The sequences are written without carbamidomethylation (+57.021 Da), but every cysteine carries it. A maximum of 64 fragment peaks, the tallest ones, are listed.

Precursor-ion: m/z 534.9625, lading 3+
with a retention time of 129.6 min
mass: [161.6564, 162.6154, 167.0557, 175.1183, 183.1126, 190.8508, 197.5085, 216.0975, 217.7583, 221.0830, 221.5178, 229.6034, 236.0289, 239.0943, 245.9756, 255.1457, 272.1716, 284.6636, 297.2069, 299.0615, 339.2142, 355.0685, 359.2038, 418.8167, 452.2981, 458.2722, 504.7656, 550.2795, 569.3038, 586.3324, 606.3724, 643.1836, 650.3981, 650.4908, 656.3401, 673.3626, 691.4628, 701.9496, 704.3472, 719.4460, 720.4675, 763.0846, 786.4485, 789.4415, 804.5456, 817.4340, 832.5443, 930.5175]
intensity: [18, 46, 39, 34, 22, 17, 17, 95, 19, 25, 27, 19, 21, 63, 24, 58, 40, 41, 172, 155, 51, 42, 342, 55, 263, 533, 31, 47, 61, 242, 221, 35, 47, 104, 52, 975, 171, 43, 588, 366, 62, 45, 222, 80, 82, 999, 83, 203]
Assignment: RLS[+79.9663]LPGLLSQVSPR
Assignment confidence: very high
Lower-ranked matches: none in contention
Calculated monoisotopic mass: 1601.8654 Da | Error: +0.1 ppm | Intensity explained: 75% | Cleavages seen: 9 of 13 | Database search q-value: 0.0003 | Observed mass: 1601.866 Da | Residues whose order the peaks leave open: R1-L4, P5-G6
Peak labels:
* 175.1183 = y1
* 272.1716 = y2
* 359.2038 = y3
* 458.2722 = y4
* 586.3324 = y5
* 673.3626 = y6
* 786.4485 = y7
* 550.2795 = b4
* 704.3472 = b6
* 817.4340 = b7
* 930.5175 = b8
* 255.1457 = y2-NH3
* 569.3038 = y5-NH3
* 284.6636 = y5-H2O++
* 656.3401 = y6-NH3
* 339.2142 = b3-H3PO4
* 452.2981 = b4-H3PO4
* 606.3724 = b6-H3PO4
* 832.5443 = b8-H3PO4
* 789.4415 = a7
* 216.0975 = SQ internal

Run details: Organism(s): Carassius carassius. Sample details: material: brain; extract: phosphopeptides (TiO2 enrichment). For digestion, trypsin was used. Which instrument? Q Exactive.